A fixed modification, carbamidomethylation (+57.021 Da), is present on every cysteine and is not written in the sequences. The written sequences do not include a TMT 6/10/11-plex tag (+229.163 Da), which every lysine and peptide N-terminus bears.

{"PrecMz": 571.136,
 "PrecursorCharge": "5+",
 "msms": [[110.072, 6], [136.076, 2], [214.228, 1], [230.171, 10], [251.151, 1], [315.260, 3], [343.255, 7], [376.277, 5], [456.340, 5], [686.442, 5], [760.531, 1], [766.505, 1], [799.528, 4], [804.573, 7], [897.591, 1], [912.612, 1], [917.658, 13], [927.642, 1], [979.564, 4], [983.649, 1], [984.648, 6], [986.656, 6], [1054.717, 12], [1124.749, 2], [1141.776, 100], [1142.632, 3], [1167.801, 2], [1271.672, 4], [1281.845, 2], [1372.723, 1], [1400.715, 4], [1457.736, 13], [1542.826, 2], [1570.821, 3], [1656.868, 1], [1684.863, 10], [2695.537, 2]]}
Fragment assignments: y1 at 376.28, y3 at 804.57, y4 at 917.66, y5 at 1054.72, y6 at 1167.80, y7 at 1281.85, b4 at 979.56, b5 at 1142.63, b6 at 1271.67, b7 at 1400.72, b8 at 1457.74, b9 at 1570.82, b10 at 1684.86, a7 at 1372.72, a9 at 1542.83, a10 at 1656.87, imm. H at 110.07, imm. Y at 136.08, whole tag at 230.17
Putative peptide: DYNKYEEGINIHLAKK (very strong)
Modified residues: only the fixed ones | Elemental formula: C119[13C]16H215N27[15N]4O35 | Calculated mass: 2850.6415 Da | Backbone bonds with an ion: 11 of 15 | Protein: Cleavage stimulation factor subunit 3 (CSTF3, Q12996) | Neutral mass: 2850.644 Da | Order not fixed by the main ion series: D1-K4, A14-K15

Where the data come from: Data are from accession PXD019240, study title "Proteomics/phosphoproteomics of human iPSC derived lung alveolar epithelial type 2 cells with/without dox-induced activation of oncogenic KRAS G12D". Taxon: Homo sapiens. Recorded for this sample: strain: iPSC line with NKX2-1 GFP and SFTPC tdTomato reporters; material: iPSC-derived alveolar epithelial type 2 cells; genotype: doxycycline-inducible KRAS G12D in AAVS1; extract: whole proteome; tmt mix: doxycycline vs vehicle. enzyme=trypsin. The peptides were measured on Q Exactive HF-X. Processing: isotope clusters collapsed and converted to charge 1; other peaks left as measured.